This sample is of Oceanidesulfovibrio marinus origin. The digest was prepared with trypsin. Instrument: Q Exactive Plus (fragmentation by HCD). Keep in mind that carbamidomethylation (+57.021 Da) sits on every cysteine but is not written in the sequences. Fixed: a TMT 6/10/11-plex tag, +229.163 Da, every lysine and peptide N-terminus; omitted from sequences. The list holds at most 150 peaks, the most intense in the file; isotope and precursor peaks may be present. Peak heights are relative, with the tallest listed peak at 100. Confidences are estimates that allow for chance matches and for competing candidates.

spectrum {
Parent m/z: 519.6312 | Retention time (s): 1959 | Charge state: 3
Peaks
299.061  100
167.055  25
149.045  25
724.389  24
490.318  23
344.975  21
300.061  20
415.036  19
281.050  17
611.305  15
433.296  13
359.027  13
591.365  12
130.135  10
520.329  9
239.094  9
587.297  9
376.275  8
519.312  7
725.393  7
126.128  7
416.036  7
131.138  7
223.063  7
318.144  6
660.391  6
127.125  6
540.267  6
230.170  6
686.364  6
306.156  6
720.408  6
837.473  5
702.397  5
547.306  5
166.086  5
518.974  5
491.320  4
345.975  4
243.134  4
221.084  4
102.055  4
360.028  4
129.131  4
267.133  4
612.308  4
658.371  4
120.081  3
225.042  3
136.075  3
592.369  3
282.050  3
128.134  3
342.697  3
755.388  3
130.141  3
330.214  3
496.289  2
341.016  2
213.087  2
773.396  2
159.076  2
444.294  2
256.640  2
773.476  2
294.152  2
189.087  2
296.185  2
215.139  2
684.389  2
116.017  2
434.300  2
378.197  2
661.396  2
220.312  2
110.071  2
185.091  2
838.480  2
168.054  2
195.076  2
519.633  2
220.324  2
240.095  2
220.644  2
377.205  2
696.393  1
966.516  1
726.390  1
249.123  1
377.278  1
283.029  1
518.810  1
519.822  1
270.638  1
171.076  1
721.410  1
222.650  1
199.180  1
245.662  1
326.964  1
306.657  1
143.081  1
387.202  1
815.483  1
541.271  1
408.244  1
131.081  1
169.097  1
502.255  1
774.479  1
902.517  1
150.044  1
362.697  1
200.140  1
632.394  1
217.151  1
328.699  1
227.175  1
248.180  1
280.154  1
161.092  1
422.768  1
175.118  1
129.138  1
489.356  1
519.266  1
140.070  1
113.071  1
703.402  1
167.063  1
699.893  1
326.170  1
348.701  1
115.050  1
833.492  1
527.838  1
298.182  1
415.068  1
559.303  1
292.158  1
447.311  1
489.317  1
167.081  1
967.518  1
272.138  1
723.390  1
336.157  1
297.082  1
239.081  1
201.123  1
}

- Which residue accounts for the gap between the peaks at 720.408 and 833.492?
  Gap: 113.084 | Match: leucine or isoleucine (L/I) | Residue mass: 113.084

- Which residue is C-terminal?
  Lysine, written K.

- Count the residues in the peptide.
  Length: 10 residues.

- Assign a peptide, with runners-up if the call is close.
  M(ox)YAIIETGGK (0.99)

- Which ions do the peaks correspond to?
  724.389 (b4), 490.318 (y3), 611.305 (b3), 433.296 (y2), 591.365 (y4), 130.135 (reporter), 376.275 (y1), 725.393 (b4 13C), 126.128 (reporter), 131.138 (reporter), 660.391 (b4-CH4SO), 127.125 (reporter), 540.267 (b2), 230.170 (tag ion), 720.408 (y5), 837.473 (b5), 702.397 (y5-H2O), 547.306 (b3-CH4SO), 491.320 (y3 13C), 102.055 (imm(E)), 129.131 (reporter), 612.308 (b3 13C), 136.075 (imm(Y)), 592.369 (y4 13C), 128.134 (reporter), 130.141 (reporter), 773.476 (b5-CH4SO), 296.185 (y4++), 434.300 (y2 13C), 661.396 (b4-CH4SO 13C), 838.480 (b5 13C), 519.633 (p+++), 377.205 (b1), 696.393 (a4), 966.516 (b6), 726.390 (b4 13C2), 377.278 (y1 13C), 721.410 (y5 13C), 245.662 (y3++), 815.483 (y6-H2O), 541.271 (b2 13C), 408.244 (y6-H2O++), 774.479 (b5-CH4SO 13C), 902.517 (b6-CH4SO), 217.151 (y2++), 129.138 (reporter), 703.402 (y5-H2O 13C), 833.492 (y6), 967.518 (b6 13C)

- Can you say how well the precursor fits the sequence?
  theoretical_mz=519.6301; error=+2.1 ppm.

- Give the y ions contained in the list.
  y1, y2, y3, y4, y5 and y6.